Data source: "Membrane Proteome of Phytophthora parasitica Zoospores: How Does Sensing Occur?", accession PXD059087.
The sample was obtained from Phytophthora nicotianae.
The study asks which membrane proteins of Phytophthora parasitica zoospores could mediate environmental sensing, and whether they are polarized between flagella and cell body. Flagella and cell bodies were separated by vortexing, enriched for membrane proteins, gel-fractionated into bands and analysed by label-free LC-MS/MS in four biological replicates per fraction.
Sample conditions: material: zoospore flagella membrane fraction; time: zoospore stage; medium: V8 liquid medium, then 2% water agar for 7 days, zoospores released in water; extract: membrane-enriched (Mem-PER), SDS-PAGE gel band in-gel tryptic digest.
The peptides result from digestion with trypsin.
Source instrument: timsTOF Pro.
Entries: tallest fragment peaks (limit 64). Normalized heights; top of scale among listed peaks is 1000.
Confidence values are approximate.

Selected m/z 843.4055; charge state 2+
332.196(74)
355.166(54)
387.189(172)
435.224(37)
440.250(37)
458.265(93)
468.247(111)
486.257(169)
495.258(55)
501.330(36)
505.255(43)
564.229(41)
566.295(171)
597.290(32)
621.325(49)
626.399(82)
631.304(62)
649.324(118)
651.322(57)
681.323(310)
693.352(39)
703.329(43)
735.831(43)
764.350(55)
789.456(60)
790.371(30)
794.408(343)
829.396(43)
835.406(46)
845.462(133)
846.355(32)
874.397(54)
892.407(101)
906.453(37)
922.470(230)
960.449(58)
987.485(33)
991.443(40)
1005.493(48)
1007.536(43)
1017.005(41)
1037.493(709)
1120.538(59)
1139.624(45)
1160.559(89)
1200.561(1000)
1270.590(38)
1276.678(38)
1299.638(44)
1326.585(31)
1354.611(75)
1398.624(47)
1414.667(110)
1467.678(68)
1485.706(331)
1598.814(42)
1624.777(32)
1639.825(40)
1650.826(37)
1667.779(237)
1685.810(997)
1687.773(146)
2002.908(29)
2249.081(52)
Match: SIADVYDQLDAYNAK (very strong)
PTMs: none | Formula: C74H112N18O27 | Precursor mass error: +1.2 ppm | Share of listed intensity explained: 73% | Bonds covered: 11 of 14 | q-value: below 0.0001 | Order not shown by the fragments: S1-I2, N13-K15
Fragment annotation: y3 332.196, b4 387.189, a5 458.265, b5-H2O 468.247, b5 486.257, y4 495.258, y5 566.295, a6 621.325, b6-H2O 631.304, b6 649.324, y6 681.323, b7 764.350, y7 794.408, b8-H2O 874.397, b8 892.407, y8 922.470, b9-H2O 987.485, b9 1005.493, y9 1037.493, y10 1200.561, y11 1299.638, b12 1354.611, y12 1414.667, y13-H2O 1467.678, y13 1485.706, parent 1685.810